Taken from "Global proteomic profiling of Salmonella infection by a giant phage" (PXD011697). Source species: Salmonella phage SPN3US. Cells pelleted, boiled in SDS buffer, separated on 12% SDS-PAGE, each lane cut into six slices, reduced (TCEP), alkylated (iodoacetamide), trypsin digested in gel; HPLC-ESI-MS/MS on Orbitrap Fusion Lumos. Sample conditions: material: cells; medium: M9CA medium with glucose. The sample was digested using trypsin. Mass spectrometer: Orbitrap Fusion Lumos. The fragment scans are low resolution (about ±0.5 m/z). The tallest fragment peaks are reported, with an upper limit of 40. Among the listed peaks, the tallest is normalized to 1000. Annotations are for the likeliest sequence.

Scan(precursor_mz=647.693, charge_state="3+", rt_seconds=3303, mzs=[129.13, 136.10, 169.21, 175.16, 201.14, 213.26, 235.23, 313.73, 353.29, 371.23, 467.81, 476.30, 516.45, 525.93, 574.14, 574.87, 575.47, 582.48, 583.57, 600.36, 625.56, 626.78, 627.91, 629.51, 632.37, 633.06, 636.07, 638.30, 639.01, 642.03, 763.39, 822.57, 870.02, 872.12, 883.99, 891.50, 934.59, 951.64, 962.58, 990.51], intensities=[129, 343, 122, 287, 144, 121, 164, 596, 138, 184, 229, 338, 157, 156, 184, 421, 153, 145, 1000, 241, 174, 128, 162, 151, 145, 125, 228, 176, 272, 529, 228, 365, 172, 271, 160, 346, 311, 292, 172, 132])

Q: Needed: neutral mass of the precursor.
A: Taking the proton mass 1.00728 off the m/z and then multiplying by 3 gives 1940.057 Da.

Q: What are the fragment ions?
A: 313.73 (y5(2+)), 642.03 (p-H2O(3+)), 822.57 (y15(2+)), 891.50 (b8), 136.10 (Y immonium), 476.30 (y8(2+)), 934.59 (y8-NH3), 951.64 (y8), 175.16 (y1), 872.12 (y16(2+)), 600.36 (b6), 763.39 (b7), 371.23 (y3), 883.99 (b16(2+)), 525.93 (y9(2+)), 353.29 (y3-H2O), 990.51 (b9)

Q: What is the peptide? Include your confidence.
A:
  [Acetyl]-RVGGSTYQVPVEVRPVR: 0.85

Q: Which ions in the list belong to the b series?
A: b6, b7, b8, b9 and b16.

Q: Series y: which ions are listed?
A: y1, y3, y5, y8, y9, y15 and y16.